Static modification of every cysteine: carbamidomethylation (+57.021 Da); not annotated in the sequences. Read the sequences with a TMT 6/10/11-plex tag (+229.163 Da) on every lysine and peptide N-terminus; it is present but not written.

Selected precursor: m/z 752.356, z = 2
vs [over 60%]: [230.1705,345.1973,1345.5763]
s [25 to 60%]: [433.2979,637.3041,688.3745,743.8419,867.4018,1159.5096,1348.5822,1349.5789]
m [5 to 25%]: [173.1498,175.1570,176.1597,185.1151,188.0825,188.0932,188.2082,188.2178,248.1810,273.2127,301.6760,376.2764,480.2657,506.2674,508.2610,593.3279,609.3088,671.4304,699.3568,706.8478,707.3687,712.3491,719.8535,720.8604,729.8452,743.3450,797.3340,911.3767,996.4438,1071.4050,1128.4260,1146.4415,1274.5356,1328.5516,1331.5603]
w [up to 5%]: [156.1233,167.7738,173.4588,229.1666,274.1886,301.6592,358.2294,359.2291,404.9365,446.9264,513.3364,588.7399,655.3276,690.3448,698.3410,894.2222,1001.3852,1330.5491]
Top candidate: DYECNCGK 0.99
Mods: only the fixed ones | Molecular formula: C56[13C]8H100N14[15N]2O21S2 | Cleavages seen: 7 of 7 | Measured neutral mass: 1502.697 Da
Ion assignments: 230.1705 [whole tag]; 345.1973 [b1]; 376.2764 [y1]; 433.2979 [y2]; 480.2657 [a2]; 508.2610 [b2]; 593.3279 [y3]; 609.3088 [a3]; 637.3041 [b3]; 690.3448 [y4-NH3]; 707.3687 [y4]; 743.3450 [parent-H2O++]; 743.8419 [parent-NH3++]; 797.3340 [b4]; 867.4018 [y5]; 911.3767 [b5]; 996.4438 [y6]; 1071.4050 [b6]; 1128.4260 [b7]; 1159.5096 [y7]

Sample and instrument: This sample is of Oceanidesulfovibrio marinus origin. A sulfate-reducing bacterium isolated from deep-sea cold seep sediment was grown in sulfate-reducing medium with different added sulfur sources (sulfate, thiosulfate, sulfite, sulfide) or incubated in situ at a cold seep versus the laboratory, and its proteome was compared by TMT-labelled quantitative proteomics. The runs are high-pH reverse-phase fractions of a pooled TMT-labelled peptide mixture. Experimental condition: run type: fraction series; strain: CS1; material: cells. Proteins were digested with trypsin. Peptides were fragmented with HCD and the spectra were recorded on Q Exactive Plus.